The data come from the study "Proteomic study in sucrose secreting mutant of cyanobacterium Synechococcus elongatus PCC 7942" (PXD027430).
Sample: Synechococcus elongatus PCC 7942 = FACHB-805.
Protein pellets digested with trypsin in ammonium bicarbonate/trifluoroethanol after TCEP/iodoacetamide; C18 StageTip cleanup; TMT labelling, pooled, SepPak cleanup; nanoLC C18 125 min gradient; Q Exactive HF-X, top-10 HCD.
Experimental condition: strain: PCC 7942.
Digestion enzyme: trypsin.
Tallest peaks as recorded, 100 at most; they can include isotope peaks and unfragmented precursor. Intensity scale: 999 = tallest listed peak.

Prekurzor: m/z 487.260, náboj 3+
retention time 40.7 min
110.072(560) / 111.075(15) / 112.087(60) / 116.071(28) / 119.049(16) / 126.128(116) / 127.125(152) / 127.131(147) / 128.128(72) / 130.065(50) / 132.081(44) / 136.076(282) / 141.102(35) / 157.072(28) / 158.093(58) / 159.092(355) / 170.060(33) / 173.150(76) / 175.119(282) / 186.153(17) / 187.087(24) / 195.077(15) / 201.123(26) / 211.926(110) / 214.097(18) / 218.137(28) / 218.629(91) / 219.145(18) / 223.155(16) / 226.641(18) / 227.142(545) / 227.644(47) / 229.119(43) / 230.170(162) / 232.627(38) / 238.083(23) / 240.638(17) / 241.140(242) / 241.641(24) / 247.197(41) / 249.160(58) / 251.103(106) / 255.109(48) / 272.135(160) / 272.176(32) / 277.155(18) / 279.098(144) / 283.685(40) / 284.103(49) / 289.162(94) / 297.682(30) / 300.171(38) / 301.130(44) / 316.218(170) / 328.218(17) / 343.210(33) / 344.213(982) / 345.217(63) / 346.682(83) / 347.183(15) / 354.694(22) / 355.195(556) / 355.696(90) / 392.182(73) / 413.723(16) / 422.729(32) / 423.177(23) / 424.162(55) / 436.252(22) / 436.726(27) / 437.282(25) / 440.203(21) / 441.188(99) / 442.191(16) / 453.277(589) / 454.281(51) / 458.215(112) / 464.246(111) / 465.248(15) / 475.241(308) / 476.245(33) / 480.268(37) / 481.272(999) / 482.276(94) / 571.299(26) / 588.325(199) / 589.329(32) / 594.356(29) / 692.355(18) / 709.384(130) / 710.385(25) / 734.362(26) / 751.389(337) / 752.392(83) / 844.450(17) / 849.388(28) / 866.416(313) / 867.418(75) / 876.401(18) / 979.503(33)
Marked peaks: imm(H) 110.072; imm(H) 13C 111.075; imm(R-NH3) 112.087; reporter ion 126.128; reporter ion 127.125; reporter ion 127.131; reporter ion 128.128; imm(Y) 136.076; y(1)-NH3 158.093; y(1) 175.119; whole tag 230.170; b(3)++ 297.682; b(4)-NH3++ 346.682; b(4)-NH3++ 13C 347.183; b(4)++ 355.195; b(4)++ 13C 355.696; int. DYL 392.182; b(5)++ 436.726; y(3)-NH3 458.215; y(3) 475.241; y(3) 13C 476.245; y(4)-NH3 571.299; y(4) 588.325; y(4) 13C 589.329; b(3) 594.356; b(4)-NH3 692.355; b(4) 709.384; b(4) 13C 710.385; y(5)-NH3 734.362; y(5) 751.389; y(5) 13C 752.392; y(6)-NH3 849.388; y(6) 866.416; y(6) 13C 867.418
Interpretation: (+229.16)-QVHDYLHYR, 65% or (+229.16)-QVDHYLHYR, 10%
The order of two neighbouring residues is in doubt.
Measured neutral mass: 1458.758 Da